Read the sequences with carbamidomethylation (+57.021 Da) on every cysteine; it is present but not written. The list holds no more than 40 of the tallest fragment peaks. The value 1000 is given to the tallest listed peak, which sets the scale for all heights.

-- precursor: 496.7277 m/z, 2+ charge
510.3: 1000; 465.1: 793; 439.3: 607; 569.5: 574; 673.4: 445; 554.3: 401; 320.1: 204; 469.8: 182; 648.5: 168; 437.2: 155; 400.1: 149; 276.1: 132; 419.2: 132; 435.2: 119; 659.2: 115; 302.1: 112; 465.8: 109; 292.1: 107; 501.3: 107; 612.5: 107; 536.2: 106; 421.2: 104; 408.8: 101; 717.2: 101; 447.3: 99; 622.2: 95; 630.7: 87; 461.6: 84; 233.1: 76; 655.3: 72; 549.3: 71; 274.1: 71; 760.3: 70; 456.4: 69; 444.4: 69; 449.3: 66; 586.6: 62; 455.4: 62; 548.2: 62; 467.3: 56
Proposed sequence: (+27.99)-FGSYAYTR (prob. 90%)
Mods: formylation on the N-terminus
Formula: C46H61N11O14
Theoretical neutral mass: 991.4399 Da
Mass error: +0.9 ppm
Bonds covered: 5 of 7
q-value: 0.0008
Source protein: Gamma-aminobutyric acid receptor subunit alpha-1 (Gabra1, P62812)
Taxon: Mus musculus
Order not shown by the fragments: F1-G2, T7-R8
Explained peaks: y4 at 510.3, b4-H2O at 465.1, y3 at 439.3, y5 at 673.4, b5 at 554.3, b3 at 320.1, y2 at 276.1, b3-H2O at 302.1, a3 at 292.1, b5-H2O at 536.2, y3-H2O at 421.2, b6 at 717.2, b2 at 233.1, y5-H2O at 655.3, y6 at 760.3

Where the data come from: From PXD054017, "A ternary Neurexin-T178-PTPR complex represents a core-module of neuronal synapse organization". Species listed for the study: Mus musculus and Rattus norvegicus. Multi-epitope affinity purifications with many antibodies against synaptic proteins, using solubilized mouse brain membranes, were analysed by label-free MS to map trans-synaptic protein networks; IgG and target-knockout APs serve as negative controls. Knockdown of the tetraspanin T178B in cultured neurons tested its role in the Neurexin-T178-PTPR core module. The enzyme used for digestion was trypsin. MS2 resolution: low (0.5 m/z tolerance).